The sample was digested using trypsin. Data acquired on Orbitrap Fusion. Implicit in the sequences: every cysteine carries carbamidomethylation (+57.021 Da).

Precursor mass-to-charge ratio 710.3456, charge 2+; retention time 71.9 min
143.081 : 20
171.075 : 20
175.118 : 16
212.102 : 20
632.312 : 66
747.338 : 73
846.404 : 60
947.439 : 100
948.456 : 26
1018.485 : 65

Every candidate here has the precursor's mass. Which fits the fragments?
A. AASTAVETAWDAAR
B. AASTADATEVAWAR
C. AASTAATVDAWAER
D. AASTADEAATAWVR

C
Matches (b and y ions) = 3 for A, 3 for B, 6 for C and 3 for D.

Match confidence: 99%
Matched peaks: {"b2": 143.08, "y1": 175.12, "b3-H2O": 212.10, "y5": 632.31, "y6": 747.34, "y7": 846.40, "y9": 1018.49}